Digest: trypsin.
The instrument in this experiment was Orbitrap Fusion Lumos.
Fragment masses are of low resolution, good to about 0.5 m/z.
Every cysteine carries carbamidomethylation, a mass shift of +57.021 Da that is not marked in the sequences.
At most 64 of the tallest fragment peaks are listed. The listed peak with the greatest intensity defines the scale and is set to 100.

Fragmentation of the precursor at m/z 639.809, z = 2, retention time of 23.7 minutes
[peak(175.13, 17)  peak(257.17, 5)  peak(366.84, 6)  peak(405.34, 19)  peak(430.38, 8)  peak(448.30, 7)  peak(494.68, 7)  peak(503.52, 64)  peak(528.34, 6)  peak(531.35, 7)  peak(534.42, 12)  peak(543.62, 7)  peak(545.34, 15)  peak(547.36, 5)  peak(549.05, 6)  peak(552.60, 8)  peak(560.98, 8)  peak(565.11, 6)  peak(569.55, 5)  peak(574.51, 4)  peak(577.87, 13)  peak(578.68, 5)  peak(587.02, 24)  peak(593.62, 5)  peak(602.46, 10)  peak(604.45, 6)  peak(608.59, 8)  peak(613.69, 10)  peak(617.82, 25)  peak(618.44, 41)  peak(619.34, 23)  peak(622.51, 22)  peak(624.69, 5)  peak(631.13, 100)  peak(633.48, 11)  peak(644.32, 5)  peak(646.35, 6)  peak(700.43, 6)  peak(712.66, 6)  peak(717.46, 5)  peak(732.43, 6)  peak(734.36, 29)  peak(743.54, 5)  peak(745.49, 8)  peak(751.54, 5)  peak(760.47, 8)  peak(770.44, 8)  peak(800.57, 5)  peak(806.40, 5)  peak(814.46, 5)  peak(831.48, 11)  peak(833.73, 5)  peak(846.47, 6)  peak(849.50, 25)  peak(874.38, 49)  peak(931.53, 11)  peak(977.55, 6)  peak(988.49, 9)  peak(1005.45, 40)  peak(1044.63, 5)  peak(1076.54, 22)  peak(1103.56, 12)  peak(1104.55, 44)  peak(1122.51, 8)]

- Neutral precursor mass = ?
  Neutral mass: 1277.603 Da; formula: (m/z − 1.00728) × 2.

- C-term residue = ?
  The residue is arginine (R).

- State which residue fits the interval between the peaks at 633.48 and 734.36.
  The separation is 100.88, consistent with threonine (T) at residue mass 101.05.

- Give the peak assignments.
  175.13 (y1); 405.34 (y3); 430.38 (b4); 503.52 (y8 2+ or b9 2+); 528.34 (b5-NH3); 534.42 (y4); 545.34 (b5); 560.98 (y9 2+); 602.46 (y10-H2O 2+); 631.13 (parent-H2O 2+); 633.48 (y5); 646.35 (b6); 734.36 (y6); 745.49 (b7); 831.48 (y7-H2O); 846.47 (a8); 849.50 (y7); 874.38 (b8); 977.55 (a9); 988.49 (b9-NH3 or y8-NH3); 1005.45 (y8 or b9); 1076.54 (a10); 1103.56 (y9-NH3); 1104.55 (b10)

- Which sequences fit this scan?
  * GTDRDTVEMVR [0.99]